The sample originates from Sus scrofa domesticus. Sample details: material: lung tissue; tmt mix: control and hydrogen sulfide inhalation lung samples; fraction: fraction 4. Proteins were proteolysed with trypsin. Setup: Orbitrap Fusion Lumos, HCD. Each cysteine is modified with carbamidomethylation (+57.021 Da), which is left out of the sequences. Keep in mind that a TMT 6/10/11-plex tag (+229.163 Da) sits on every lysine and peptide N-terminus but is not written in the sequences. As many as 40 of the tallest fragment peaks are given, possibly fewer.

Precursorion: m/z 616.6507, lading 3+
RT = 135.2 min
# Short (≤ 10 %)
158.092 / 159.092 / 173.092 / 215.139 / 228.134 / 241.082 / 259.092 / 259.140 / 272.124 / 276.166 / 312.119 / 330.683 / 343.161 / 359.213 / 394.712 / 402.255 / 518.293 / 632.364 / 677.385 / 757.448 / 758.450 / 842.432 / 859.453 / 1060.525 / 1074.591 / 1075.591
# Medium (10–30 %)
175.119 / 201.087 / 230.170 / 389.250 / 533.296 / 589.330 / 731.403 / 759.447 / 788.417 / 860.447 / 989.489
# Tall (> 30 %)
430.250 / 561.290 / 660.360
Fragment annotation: 175.119 is y1+ +R; 276.166 is y2+ +T; 389.250 is y3+ +I; 518.293 is y4+ +E; 589.330 is y5+ +A; 731.403 is y7+ +AA; 860.447 is y8+ +E; 989.489 is y9+ +E; 1060.525 is y10+ +A; 359.213 is b1+ +E; 430.250 is b2+ +A; 561.290 is b3+ +M; 660.360 is b4+ +V; 788.417 is b5+ +Q; 859.453 is b6+ +A; 158.092 is y1-NH3+; 259.140 is y2-NH3+; 842.432 is b6-NH3+; 402.255 is a2+; 533.296 is a3+; 632.364 is a4+; 173.092 is int(AE-CO); 201.087 is int(AE); 215.139 is int(IT); 228.134 is int(VQ); 241.082 is int(EE-H2O); 259.092 is int(EE); 272.124 is int(EAA); 343.161 is int(EAAA); 230.170 is tag ion
First choice: EAMVQAEEAAAEITR
How sure: confident, 99%
Mods: only the fixed ones
Chemical formula: C74[13C]4H131N20[15N]O28S
Theoretical neutral mass: 1846.9298 Da
Share of listed intensity explained: 88%
Bonds covered: 13 of 14
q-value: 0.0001
From protein: Nucleolar protein 56 (NOP56, A0A8D1UG99)
Location: 429-443
Taxon: Sus scrofa
Neutral mass: 1846.930 Da
Order taken from the database: none